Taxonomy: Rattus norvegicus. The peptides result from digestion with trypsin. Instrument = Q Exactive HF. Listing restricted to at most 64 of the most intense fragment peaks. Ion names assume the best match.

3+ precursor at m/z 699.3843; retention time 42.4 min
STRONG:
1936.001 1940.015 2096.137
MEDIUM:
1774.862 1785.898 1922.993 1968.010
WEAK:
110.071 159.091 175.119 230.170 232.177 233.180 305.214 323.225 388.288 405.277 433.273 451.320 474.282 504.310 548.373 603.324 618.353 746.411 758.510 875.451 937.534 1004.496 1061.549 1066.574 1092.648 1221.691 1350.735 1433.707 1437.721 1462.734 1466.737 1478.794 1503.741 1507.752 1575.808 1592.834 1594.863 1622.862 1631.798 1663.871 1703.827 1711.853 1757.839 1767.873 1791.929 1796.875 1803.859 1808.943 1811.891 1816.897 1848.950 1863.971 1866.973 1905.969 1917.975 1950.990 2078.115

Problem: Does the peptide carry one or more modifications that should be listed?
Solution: Yes, the peptide carries a TMTpro tag on the N-terminus and a TMTpro tag on K8.

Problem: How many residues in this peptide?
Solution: The peptide is 12 residues long.

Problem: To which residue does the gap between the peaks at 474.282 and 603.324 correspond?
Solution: The interval measures 129.042 and matches glutamate (E), residue mass 129.043.

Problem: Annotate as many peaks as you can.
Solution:
175.119  y1 +R
474.282  y3 +WL
603.324  y4 +E
1092.648  y6 +GK(+304.21)
1221.691  y7 +E
1350.735  y8 +E
1478.794  y9 +Q
1592.834  y10 +N
1663.871  y11 +A
433.273  b1 +(+304.21)-Q
504.310  b2 +A
618.353  b3 +N
746.411  b4 +Q
875.451  b5 +E
1004.496  b6 +E
1622.862  b9 +GK(+304.21)E
1808.943  b10 +W
1575.808  y10-NH3
1791.929  b10-NH3
405.277  a1
1594.863  a9
2096.137  precursor
159.091  Imm-W
305.214  tag ion

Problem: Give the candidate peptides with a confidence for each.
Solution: {"(+304.21)-QANQEEGK(+304.21)EWLR": "firm"}

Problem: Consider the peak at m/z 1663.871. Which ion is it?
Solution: It is y11 at m/z 1663.871: the last 11 residues (ANQEEGKEWLR), charge 1+.

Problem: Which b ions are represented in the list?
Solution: b1, b2, b3, b4, b5, b6, b9 and b10.